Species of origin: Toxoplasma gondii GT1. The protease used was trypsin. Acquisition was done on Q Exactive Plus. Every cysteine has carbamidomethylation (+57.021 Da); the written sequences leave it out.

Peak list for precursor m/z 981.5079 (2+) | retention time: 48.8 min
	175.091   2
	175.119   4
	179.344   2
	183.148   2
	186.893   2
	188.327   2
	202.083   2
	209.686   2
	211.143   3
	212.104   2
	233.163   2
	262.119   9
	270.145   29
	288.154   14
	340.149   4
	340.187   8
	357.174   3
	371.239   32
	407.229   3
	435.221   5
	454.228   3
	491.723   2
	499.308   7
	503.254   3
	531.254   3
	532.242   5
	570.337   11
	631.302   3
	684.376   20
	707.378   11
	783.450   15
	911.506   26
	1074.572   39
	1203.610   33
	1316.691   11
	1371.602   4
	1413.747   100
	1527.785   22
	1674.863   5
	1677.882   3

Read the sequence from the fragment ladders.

The precursor sits at m/z 981.5079 with charge 2+, so the neutral mass is 1961.001 Da.

y fragments, read from the C-terminus, starting with one water and one proton (19.018):
y1 175.119: +156.101 = R
y3 371.239: +196.120 = a gap that could be P + V
y4 499.308: +128.069 = Q
y5 570.337: +71.029 = A
y6 684.376: +114.039 = N
y7 783.450: +99.074 = V
y8 911.506: +128.056 = Q
y9 1074.572: +163.066 = Y
y10 1203.610: +129.038 = E
y11 1316.691: +113.081 = L/I
y12 1413.747: +97.056 = P
y13 1527.785: +114.038 = N
y14 1674.863: +147.078 = F
Difference between MH+ and the last y ion: 287.15 = a gap that could be M + R, or T + W

In the b series, reading runs from the N-terminus and begins at a proton (1.007):
b 288.154: +287.147 = a gap that could be M + R, or T + W
b 435.221: +147.067 = F

The steps fix <287.147>FNPLEYQVNAQ<196.120>R, where a mass stands for residues that they leave open. Leu and Ile weigh the same, so both are written L.

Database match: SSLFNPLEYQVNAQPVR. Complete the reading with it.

The gap of 287.147 is SSL, calculated 287.148.
The gap of 196.120 is PV, calculated 196.121.
The peptide's calculated mass is 1961.001 Da.

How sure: secure
Interpreted peaks: 175.12 y1, 371.24 y3, 499.31 y4, 570.34 y5, 684.38 y6, 783.45 y7, 911.51 y8, 1074.57 y9, 1203.61 y10, 1316.69 y11, 1413.75 y12, 707.38 y12^2+, 1527.79 y13, 1674.86 y14, 288.15 b3, 435.22 b4, 270.15 b3-H2O, 531.25 b5-H2O, 532.24 b5-NH3, 407.23 a4, 183.15 int. PL-CO, 211.14 int. PL, 212.10 int. NP, 262.12 int. FN, 340.19 int. PLE, 454.23 int. NPLE